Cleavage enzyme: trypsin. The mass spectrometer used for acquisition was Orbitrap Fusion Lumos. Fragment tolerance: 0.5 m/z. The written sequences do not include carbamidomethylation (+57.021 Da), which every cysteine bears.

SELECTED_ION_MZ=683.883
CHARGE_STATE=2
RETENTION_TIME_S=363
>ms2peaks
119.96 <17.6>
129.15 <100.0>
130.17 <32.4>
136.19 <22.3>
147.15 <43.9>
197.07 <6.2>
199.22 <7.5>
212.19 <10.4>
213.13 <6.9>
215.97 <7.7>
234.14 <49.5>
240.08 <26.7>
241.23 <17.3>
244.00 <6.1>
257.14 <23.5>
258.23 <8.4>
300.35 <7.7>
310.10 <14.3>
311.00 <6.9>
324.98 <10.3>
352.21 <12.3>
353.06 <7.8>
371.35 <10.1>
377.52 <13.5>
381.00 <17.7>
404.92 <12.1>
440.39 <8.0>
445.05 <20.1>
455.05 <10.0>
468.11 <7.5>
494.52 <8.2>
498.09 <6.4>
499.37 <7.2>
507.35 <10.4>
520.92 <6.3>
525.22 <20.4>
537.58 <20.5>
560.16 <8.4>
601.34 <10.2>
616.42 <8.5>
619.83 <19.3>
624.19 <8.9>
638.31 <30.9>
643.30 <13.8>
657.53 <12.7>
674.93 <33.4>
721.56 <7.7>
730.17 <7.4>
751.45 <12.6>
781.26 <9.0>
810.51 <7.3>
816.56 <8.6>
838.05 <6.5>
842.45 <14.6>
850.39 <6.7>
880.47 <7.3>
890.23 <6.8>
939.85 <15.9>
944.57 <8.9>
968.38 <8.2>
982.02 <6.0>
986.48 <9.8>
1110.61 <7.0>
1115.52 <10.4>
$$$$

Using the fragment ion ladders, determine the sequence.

The precursor is at m/z 683.883, its charge is 2+, and its neutral mass is 1365.751 Da.

y series from the C-terminal end, starting value H2O + H+ (19.018):
y1 147.15: +128.13 = K/Q
y2 234.14: +86.99 = S
y4 468.11: +233.97 = a gap, perhaps A + Y, or F + S, or H + P, or M(+15.99) + S
y5 525.22: +57.11 = G
y6 638.31: +113.09 = L/I
y7 751.45: +113.14 = L/I
y8 880.47: +129.02 = E
y10 1110.61: +230.14 = a gap, perhaps D + D, or E + T, or M + V
What is left from the last y ion to MH+: 256.15 = tentatively K/Q + K/Q

Reading from the N-terminal end, the b series starts at a proton (1.007):
b2 257.14: +256.13 = tentatively K/Q + K/Q
b ion 616.42: +359.28 = residues left unassigned
b ion 842.45: +226.03 = a gap, perhaps E + P, or L/I + L/I
b ion 986.48: +144.03 = a gap, perhaps G + S
(MH+ - H2O) less the final b ion: 362.27 = residues left unassigned

From b 986.48, y 468.11 and the neutral mass: 86.82 = S
From b 986.48, y 234.14 and the neutral mass: 147.15 = F

So far the sequence reads [256.13][230.14]ELLGSFS(K/Q), with masses in place of the unread parts. L = Leu or Ile.

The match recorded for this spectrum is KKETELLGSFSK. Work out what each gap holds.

The gap of 256.13 is KK, calculated 256.190.
The gap of 230.14 is ET, calculated 230.090.
Total: 1365.750 Da calculated, 1365.751 Da from the precursor.

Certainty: 99%
Interpreted peaks: 147.15: y1; 234.14: y2; 468.11: y4; 525.22: y5; 638.31: y6; 751.45: y7; 880.47: y8; 1110.61: y10; 619.83: y11²⁺; 257.14: b2; 616.42: b5; 842.45: b7; 986.48: b9; 129.15: y1-H2O; 240.08: b2-NH3; 1115.52: b10-H2O; 674.93: precursor-H2O²⁺; 119.96: imm(F)